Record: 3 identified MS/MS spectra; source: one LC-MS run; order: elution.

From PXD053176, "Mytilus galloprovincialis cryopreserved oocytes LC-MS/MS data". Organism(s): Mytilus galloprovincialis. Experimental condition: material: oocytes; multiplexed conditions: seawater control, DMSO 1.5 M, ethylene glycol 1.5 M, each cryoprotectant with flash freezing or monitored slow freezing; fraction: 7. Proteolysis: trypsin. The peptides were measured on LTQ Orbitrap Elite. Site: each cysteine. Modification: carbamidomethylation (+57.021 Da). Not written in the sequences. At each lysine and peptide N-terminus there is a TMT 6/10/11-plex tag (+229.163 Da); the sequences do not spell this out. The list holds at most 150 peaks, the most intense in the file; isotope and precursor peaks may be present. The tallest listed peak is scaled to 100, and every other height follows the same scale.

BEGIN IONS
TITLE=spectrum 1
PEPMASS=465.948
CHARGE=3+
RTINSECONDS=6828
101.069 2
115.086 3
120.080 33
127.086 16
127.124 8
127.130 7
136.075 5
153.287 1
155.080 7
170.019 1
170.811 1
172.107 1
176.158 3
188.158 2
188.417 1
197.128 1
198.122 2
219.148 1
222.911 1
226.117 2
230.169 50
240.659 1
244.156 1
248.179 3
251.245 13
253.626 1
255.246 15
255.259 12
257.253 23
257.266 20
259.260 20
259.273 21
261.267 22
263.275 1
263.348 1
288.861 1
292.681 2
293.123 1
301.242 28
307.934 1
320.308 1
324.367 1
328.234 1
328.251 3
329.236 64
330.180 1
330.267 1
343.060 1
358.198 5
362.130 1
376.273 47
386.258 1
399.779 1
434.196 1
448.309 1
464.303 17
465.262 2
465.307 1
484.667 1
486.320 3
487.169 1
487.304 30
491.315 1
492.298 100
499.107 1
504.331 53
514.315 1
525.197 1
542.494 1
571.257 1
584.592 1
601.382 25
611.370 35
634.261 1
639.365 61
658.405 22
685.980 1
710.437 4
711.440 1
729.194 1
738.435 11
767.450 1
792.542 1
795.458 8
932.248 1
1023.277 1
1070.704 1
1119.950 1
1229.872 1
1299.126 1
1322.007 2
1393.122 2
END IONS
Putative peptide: VYFVGPQK (secure, 99%)
Modifications: only the fixed ones
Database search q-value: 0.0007
Protein: Vitellogenin domain-containing protein (MGAL_10B068583, A0A8B6DJL7)
Precursor neutral mass: 1394.822 Da
Peaks accounted for: y_1 376.273 | y_2 504.331 | y_3 601.382 | y_4 658.405 | b_1 329.236 | b_2 492.298 | b_3 639.365 | b_4 738.435 | b_5 795.458 | y_2-H2O 486.320 | y_2-NH3 487.304 | y_2-NH3²⁺ 244.156 | y_3-NH3²⁺ 292.681 | a_1 301.242 | a_2 464.303 | a_3 611.370 | a_4 710.437 | internal-GP-CO 127.086 | internal-GP 155.080 | internal-PQ-CO 198.122 | internal-PQ 226.117 | immonium Q 101.069 | immonium F 120.080 | immonium Y 136.075 | intact tag 230.169 | reporter 127.124 | reporter 127.130 | a_2 iso1 465.307 | a_4 iso1 711.440

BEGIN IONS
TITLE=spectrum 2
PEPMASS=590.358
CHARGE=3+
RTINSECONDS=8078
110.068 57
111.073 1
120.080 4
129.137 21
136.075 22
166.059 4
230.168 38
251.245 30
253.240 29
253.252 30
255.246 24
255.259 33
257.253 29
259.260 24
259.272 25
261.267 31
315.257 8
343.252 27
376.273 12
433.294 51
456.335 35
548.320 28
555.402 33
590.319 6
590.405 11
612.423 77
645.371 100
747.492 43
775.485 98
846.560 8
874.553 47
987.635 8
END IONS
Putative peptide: LLVGYVLHPDGK (secure, 99%)
Modifications: only the fixed ones
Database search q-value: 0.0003
Protein: DUF7064 domain-containing protein (MGAL_10B035230, A0A8B6FXP2)
Precursor neutral mass: 1768.052 Da
Peaks accounted for: y_1 376.273 | y_2 433.294 | y_3 548.320 | y_4 645.371 | b_1 343.252 | b_2 456.335 | b_3 555.402 | b_4 612.423 | b_5 775.485 | b_6 874.553 | b_7 987.635 | a_1 315.257 | a_5 747.492 | a_6 846.560 | immonium Y 136.075 | intact tag 230.168 | reporter 129.137

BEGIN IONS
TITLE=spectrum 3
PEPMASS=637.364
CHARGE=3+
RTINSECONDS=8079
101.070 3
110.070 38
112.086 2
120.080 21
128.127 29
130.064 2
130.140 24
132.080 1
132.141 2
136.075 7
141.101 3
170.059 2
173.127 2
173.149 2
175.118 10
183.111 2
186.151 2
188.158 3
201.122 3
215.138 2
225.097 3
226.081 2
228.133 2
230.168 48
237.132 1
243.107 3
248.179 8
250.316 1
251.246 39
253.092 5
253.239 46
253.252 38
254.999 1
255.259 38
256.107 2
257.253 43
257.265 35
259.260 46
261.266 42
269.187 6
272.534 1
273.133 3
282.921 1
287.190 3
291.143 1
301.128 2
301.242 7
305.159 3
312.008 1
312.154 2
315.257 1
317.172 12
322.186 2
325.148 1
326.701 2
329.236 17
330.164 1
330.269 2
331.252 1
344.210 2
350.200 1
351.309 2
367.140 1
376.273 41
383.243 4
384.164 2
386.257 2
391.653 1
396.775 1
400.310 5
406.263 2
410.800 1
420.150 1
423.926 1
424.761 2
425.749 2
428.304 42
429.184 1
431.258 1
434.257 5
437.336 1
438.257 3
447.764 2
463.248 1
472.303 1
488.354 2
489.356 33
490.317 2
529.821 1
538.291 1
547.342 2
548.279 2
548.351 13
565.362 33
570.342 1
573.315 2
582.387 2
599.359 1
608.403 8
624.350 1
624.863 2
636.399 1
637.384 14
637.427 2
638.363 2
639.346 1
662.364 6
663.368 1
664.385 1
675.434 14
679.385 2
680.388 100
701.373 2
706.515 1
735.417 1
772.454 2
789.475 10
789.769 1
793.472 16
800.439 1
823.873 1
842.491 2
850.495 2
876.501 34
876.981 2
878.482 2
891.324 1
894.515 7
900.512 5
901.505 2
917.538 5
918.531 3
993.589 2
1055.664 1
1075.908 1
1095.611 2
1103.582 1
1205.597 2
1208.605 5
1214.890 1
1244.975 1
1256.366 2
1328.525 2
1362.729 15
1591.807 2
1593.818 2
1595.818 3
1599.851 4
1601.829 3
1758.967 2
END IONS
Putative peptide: GFLDKNNDLLFR (probable, 90%)
Modifications: only the fixed ones
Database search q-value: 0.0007
Precursor neutral mass: 1909.070 Da
Peaks accounted for: y_1 175.118 | y_2 322.186 | y_4 548.351 | y_8²⁺ 624.863 | b_1 287.190 | b_2 434.257 | b_3 547.342 | b_4 662.364 | b_7²⁺ 624.350 | b_8 1362.729 | y_2-NH3 305.159 | a_2 406.263 | immonium R-NH3 112.086 | immonium F 120.080 | intact tag 230.168 | reporter 128.127 | reporter 130.140 | b_4 iso1 663.368
Further peaks fit a co-eluting peptide: VVHDLTVQNWLK (3+), giving y_1 376.273 | b_2 428.304 | y_2 489.356 | b_3 565.362 | y_3 675.434 | b_4 680.388 | y_4 789.475 | b_5 793.472 | b_6 894.515 | y_5 917.538 | b_7 993.589